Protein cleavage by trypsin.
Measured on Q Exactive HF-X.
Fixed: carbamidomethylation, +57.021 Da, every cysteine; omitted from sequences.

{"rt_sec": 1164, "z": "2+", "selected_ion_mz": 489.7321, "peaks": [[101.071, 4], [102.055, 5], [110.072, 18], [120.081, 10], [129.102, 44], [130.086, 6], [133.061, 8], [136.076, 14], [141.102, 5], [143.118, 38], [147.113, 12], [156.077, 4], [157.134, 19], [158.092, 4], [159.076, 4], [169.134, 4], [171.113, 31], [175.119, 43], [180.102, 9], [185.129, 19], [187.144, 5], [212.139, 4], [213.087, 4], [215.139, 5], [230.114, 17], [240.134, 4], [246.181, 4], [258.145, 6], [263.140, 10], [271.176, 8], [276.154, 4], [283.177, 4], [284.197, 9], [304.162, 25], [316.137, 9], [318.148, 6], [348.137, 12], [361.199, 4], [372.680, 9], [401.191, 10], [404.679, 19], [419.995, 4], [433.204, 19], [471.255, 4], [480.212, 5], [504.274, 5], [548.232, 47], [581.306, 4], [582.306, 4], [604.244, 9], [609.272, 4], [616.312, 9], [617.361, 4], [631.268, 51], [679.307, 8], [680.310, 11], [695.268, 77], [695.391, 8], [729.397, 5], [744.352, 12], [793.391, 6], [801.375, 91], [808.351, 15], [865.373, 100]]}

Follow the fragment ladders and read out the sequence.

The neutral mass calculated from the precursor m/z 489.7321 and charge 2+ is 977.450 Da.

y series, C-terminal residue first, counted from water plus a proton (19.018):
y1 175.119: +156.101 = R
y2 304.162: +129.043 = E
y3 433.204: +129.042 = E
y4 548.232: +115.028 = D
y5 695.268: +147.036 = M(+15.99)
y6 808.351: +113.083 = L/I
y7 865.373: +57.022 = G
Intact peptide (MH+) less the final y ion: 113.08 = L/I

The b series goes from the N-terminus, and its starting value is a proton (1.007):
b2 171.113: +170.106 = a mass that would fit A + V, or G + L/I
b3 284.197: +113.084 = L/I

Calculated mass 977.449 Da; matched peptide IGIM(+15.99)DEER. The ladders do not distinguish L from I.

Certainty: 99%
Peak labels: 175.119 y1 | 304.162 y2 | 433.204 y3 | 548.232 y4 | 695.268 y5 | 348.137 y5++ | 808.351 y6 | 404.679 y6++ | 865.373 y7 | 171.113 b2 | 284.197 b3 | 158.092 y1-NH3 | 631.268 y5-CH4SO | 316.137 y5-CH4SO++ | 744.352 y6-CH4SO | 372.680 y6-CH4SO++ | 801.375 y7-CH4SO | 143.118 a2 | 318.148 internal GIM(+15.99) | 102.055 immonium E